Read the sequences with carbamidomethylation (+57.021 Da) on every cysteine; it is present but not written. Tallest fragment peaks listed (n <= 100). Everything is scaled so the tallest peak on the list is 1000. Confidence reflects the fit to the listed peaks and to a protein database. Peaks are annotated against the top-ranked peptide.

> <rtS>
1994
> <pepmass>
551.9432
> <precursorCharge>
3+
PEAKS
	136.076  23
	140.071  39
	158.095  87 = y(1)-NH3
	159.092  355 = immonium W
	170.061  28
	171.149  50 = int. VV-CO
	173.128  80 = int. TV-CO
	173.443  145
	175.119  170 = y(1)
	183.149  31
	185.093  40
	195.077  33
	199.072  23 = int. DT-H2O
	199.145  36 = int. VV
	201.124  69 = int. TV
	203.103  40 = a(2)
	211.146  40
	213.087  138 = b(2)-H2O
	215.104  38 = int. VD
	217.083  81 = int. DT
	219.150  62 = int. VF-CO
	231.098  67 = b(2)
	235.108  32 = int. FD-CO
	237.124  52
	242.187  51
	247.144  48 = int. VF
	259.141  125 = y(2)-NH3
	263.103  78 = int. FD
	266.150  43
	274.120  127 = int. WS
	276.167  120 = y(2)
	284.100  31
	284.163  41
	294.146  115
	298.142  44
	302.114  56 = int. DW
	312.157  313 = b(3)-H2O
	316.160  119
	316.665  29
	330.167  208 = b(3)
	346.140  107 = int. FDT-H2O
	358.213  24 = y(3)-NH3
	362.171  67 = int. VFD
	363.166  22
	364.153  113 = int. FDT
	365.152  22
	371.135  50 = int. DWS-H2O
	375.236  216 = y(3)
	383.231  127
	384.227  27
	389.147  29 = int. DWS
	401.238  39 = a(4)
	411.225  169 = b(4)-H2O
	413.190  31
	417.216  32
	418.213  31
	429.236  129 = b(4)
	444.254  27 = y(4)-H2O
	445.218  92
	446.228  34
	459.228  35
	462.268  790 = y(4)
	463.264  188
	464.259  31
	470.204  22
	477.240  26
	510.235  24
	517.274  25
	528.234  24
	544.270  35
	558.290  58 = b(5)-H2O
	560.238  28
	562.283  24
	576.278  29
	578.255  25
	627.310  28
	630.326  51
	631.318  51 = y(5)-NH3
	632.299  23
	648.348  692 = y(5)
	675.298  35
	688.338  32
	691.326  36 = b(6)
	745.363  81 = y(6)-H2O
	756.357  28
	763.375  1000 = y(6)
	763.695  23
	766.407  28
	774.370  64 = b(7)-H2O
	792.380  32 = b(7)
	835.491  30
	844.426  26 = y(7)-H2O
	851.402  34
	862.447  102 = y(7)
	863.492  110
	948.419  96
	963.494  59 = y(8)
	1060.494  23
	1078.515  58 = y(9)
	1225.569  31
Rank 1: ETVVFDTVDWSVTR
Confidence in the match: 99%
Modifications: none; Formula: C74H112N18O25; Matched intensity: 73%; Bonds covered: 12 of 13; Organism: Fusobacterium nucleatum; Stretches of unproven order: E1-T2

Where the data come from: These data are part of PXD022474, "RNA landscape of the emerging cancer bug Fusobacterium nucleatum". Origin (species): Fusobacterium nucleatum subsp. nucleatum ATCC 23726. Proteins alkylated, acetone precipitated and trypsin digested; peptides desalted and analysed by nano LC-MS/MS on an Orbitrap Fusion with PicoView ion source. Sample details: strain: ATCC 23726. Digested with trypsin. The instrument in this experiment was Orbitrap Fusion; ions were fragmented by HCD.